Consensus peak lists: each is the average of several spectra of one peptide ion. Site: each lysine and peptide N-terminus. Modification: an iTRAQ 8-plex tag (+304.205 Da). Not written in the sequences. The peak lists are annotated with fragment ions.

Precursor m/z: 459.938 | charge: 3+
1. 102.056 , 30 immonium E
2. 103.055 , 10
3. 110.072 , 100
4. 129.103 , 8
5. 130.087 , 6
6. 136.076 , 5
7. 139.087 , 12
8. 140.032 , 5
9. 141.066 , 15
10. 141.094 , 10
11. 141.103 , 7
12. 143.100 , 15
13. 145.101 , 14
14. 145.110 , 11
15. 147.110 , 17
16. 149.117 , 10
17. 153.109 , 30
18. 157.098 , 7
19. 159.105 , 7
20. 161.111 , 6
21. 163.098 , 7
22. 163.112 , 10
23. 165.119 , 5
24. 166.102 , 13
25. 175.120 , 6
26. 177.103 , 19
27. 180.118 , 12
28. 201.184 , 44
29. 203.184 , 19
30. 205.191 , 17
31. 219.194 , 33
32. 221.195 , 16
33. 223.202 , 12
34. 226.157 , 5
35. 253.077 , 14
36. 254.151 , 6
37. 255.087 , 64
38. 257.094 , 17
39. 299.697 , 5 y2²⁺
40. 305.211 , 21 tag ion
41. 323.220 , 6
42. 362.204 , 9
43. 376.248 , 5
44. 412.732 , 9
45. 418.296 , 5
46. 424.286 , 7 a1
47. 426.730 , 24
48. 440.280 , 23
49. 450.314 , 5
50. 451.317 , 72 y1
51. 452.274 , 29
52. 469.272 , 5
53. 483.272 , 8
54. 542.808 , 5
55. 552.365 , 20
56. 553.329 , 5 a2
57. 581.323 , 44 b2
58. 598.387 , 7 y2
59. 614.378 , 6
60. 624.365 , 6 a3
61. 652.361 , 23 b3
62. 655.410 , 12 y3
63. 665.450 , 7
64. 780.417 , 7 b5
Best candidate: FEAAGFK (high)
Calculated monoisotopic mass: 1376.7914 Da
Bond coverage: 5 of 6
Protein's organism: Escherichia coli
Residues the ladder does not order: F1-E2

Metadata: Sample: Escherichia coli. Fragmentation was done with HCD.